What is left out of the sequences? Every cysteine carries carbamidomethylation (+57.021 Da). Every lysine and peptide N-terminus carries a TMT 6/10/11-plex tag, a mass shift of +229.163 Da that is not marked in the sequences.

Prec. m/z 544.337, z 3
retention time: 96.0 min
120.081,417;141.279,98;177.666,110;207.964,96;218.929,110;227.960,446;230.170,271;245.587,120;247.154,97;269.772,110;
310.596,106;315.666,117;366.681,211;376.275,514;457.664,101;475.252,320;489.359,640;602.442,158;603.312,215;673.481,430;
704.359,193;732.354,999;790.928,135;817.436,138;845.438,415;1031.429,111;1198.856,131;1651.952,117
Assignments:
* 376.275 = y1 +K
* 489.359 = y2 +I
* 602.442 = y3 +L
* 673.481 = y4 +A
* 475.252 = b3 +GGM
* 603.312 = b4 +Q
* 732.354 = b5 +E
* 845.438 = b6 +L
* 704.359 = a5
* 230.170 = intact tag
Match: GGMQELIALIK
Confidence: confident, 99%
Other contenders: -
Elemental formula: C68[13C]8H133N15[15N]2O19S | Calculated mass: 1629.9893 Da | Source protein: Replication factor C subunit 1 (Gnf1, P35600) | Organism: Drosophila melanogaster | Observed mass: 1629.989 Da | Residues the ladder does not order: G1-M3

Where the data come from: In terms of species, the sample is from Drosophila melanogaster. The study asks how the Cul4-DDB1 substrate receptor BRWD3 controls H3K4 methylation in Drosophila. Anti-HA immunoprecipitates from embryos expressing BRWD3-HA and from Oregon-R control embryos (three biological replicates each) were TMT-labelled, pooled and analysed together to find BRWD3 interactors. Conditions of this sample: material: embryos; time: 18-24 h after egg laying; extract: anti-HA immunoprecipitation; mixed conditions: BRWD3-HA IP and Oregon-R control IP, 3 replicates each. Digest: trypsin. Instrument: Orbitrap Fusion (fragmentation by HCD).